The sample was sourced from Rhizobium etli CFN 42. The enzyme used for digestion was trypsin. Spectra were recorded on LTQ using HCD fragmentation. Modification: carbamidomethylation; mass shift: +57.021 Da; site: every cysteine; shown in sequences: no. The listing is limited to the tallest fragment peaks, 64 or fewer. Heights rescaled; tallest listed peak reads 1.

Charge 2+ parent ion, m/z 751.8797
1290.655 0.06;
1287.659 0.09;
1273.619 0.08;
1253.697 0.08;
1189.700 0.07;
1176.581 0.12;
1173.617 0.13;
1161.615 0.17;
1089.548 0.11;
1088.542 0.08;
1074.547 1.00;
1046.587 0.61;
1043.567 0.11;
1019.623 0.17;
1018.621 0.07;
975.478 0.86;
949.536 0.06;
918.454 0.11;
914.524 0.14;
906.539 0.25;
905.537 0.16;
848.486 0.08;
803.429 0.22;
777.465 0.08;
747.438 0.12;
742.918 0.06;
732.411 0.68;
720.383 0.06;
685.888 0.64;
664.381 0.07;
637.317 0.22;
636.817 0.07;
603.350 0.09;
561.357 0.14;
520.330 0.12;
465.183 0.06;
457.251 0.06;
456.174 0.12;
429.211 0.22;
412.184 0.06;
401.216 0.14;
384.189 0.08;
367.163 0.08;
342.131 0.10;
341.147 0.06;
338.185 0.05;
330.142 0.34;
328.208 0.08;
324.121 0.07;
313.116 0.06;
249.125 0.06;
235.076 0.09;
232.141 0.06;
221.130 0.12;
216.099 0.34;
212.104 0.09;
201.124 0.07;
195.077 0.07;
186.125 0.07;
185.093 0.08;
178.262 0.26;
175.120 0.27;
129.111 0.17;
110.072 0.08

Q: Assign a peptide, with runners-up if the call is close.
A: TNNVVGDAETVIDR (very high, 99%)

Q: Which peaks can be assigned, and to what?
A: y1 = 175.120, b2 = 216.099, b3-17 = 313.116, b3 = 330.142, a4 = 401.216, b4-17 = 412.184, b4 = 429.211, y5 = 603.350, y7 = 803.429, y8 = 918.454, y9 = 975.478, y10 = 1074.547, y11 = 1173.617, y12 = 1287.659

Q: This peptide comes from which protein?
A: Probable monooxygenase protein (RHE_PC00025, Q2K174), residues 291 to 304.

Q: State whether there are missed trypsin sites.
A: There are none.

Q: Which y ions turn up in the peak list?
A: y1, y5, y7, y8, y9, y10, y11 and y12.